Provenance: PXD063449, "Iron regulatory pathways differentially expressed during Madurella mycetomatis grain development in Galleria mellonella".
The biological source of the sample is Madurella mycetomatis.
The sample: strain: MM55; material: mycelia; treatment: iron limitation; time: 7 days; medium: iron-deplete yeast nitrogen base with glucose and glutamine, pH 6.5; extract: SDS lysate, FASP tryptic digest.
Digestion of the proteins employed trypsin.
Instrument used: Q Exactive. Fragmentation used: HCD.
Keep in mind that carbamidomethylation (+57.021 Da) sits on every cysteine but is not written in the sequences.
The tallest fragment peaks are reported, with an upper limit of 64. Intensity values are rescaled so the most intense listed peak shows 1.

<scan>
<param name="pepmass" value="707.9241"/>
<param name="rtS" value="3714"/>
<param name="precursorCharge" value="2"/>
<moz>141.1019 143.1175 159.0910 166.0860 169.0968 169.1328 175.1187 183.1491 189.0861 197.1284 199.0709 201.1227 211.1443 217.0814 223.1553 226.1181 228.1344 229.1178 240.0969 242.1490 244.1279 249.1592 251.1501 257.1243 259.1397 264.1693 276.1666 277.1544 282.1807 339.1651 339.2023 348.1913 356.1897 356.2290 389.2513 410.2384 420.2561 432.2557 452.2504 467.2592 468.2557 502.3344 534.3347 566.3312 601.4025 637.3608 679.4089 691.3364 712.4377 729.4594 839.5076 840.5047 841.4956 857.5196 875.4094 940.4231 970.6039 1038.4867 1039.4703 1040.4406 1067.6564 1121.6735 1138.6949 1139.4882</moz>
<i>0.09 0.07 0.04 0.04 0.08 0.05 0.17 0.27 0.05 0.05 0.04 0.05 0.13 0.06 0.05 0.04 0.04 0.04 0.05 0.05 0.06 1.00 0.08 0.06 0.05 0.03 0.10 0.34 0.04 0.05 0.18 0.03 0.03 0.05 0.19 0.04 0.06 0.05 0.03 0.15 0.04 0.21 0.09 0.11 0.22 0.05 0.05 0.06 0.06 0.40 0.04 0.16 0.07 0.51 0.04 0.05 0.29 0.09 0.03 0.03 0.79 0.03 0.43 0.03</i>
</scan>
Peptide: YIAPLQQVILTR
Estimated probability: 99%
Calculated mass: 1413.8344 Da | Error: -0.5 ppm | Explained intensity: 80% | Bonds covered: 10 of 11 | Protein's organism: Madurella mycetomatis | Precursor neutral mass: 1413.834 Da
Assignments: 141.1019 int. AP-CO | 169.0968 int. AP | 175.1187 y1 | 183.1491 int. PL-CO | 211.1443 int. PL | 228.1344 int. QV | 242.1490 int. LQ | 249.1592 a2 | 257.1243 int. QQ | 276.1666 y2 | 277.1544 b2 | 282.1807 int. IAP | 339.2023 int. PLQ | 348.1913 b3 | 356.1897 int. QQV | 356.2290 y6-H2O 2+ | 389.2513 y3 | 410.2384 int. APLQ | 420.2561 y7-H2O 2+ | 467.2592 int. PLQQ | 502.3344 y4 | 534.3347 y9 2+ | 566.3312 int. PLQQV | 601.4025 y5 | 679.4089 int. PLQQVI | 712.4377 y6-NH3 | 729.4594 y6 | 839.5076 y7-H2O | 857.5196 y7 | 970.6039 y8 | 1067.6564 y9 | 1121.6735 b10-H2O | 1138.6949 y10